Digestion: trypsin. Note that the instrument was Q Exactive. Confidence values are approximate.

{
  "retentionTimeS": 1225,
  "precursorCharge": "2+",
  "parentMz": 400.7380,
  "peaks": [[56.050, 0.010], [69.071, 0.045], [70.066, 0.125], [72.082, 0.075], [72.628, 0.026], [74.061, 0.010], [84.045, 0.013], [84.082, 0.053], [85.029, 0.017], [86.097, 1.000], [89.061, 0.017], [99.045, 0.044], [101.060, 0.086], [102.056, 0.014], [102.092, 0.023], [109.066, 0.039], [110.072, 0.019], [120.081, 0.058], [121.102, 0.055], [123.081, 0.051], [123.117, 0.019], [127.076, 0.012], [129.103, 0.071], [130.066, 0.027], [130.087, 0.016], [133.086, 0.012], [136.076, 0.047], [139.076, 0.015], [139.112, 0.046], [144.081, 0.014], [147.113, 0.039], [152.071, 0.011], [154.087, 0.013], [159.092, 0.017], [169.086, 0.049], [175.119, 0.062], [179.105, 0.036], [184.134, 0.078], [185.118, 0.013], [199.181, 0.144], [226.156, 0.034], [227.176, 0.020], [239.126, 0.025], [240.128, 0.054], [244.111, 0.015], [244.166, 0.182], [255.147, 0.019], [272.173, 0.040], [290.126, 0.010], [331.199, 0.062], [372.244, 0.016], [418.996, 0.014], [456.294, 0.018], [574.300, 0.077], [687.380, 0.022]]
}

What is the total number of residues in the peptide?
Number of residues: 7.

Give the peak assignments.
y1+ (147.113); y2+ (244.166); y3+ (331.199); y5+ (574.300); y6+ (687.380); b2+ (227.176); y1-H2O+ (129.103); y1-NH3+ (130.087); y2-H2O+ (226.156); a2+ (199.181); int GW (244.111); imm. P (70.066); imm. K-NH3 (84.082); imm. L/I (86.097); imm. W (159.092)

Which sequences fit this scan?
1. ILGWSPK (strong, 95%)

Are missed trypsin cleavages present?
No missed sites.

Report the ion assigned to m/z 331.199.
It is y3+ at m/z 331.199: the last 3 residues (SPK), charge 1+.

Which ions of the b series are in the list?
b2.